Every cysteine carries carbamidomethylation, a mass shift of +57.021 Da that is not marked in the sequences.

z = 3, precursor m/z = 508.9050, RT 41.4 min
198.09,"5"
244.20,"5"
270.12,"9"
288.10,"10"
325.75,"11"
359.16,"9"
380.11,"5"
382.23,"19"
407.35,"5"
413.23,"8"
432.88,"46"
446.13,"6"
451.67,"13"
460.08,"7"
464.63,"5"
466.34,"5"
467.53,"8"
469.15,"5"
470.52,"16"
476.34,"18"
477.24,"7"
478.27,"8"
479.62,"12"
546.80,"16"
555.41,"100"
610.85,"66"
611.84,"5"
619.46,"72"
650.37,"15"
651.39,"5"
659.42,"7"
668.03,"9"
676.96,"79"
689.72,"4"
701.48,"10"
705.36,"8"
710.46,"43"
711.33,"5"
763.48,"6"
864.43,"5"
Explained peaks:
* 270.12 = b(3)-H2O
* 288.10 = b(3)
* 325.75 = y(5)++
* 359.16 = y(3)
* 413.23 = y(10)+++
* 432.88 = y(7)++
* 451.67 = y(11)+++
* 555.41 = y(9)++
* 619.46 = y(10)++
* 650.37 = y(5)
* 651.39 = y(5) M+1
* 668.03 = y(11)-H2O++
* 676.96 = y(11)++
* 689.72 = b(12)++
* 705.36 = y(12)++
* 763.48 = y(6)
* 864.43 = y(7)
Peptide: DGDQNMTIYKPDK
Estimated probability: 99%
Mods: none | Elemental formula: C64H101N17O24S | Calculated monoisotopic mass: 1523.6926 Da | Mass error: +0.4 ppm | Matched intensity: 59% | Cleavages seen: 9 of 12 | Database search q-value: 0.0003 | From protein: 46 kDa surface antigen (p46, P0C0J7) | Protein positions: 332-344 | Taxon: Mesomycoplasma hyopneumoniae

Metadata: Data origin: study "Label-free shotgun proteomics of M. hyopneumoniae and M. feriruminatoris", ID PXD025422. The study's record names Mesomycoplasma hyopneumoniae 232 and Mycoplasma feriruminatoris. Enzyme: trypsin. Instrument: LTQ Orbitrap Velos, CID. The fragment scans are low resolution (about ±0.5 m/z).